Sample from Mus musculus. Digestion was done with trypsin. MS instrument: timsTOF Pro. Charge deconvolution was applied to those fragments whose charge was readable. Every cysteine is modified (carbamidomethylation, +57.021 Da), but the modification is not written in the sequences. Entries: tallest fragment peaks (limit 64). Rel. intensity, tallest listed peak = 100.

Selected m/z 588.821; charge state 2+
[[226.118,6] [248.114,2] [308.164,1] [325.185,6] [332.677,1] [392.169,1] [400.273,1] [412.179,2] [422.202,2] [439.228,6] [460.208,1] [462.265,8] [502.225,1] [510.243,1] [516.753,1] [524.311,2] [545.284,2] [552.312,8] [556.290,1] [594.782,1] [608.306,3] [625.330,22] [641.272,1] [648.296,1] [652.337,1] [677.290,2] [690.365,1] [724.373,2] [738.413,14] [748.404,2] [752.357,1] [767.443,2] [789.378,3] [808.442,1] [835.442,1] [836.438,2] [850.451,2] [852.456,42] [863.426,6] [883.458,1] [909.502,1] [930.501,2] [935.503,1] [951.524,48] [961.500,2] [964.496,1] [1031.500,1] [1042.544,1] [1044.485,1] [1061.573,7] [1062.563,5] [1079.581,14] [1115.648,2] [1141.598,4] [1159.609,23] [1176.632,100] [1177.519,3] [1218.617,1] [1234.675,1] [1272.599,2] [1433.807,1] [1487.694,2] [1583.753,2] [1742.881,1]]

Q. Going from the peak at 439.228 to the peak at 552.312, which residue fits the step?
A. The gap is 113.084, which matches leucine or isoleucine (L/I), residue mass 113.084.

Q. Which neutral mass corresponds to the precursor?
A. The value is 1175.627 Da, the product of (m/z − 1.00728) and 2.

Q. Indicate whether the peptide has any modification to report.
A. Nope.

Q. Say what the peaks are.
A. 462.265: y4 | 625.330: y5 +Y | 738.413: y6 +I | 852.456: y7 +N | 951.524: y8 +V | 1079.581: y9 +Q | 226.118: b2 +PQ | 325.185: b3 +V | 439.228: b4 +N | 552.312: b5 +I | 608.306: y5-NH3 | 1061.573: y9-H2O | 1062.563: y9-NH3 | 422.202: b4-NH3 | 883.458: b8-H2O | 1176.632: precursor

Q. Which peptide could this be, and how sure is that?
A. PQVNIYSVTR (prob. 0.99)

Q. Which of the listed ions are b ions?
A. b2, b3, b4 and b5.

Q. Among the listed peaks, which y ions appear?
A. y4, y5, y6, y7, y8 and y9.

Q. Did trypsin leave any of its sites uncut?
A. Count: 0.

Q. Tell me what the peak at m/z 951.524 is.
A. For m/z 951.524, the assignment is y8: the last 8 residues (VNIYSVTR), charge 1+.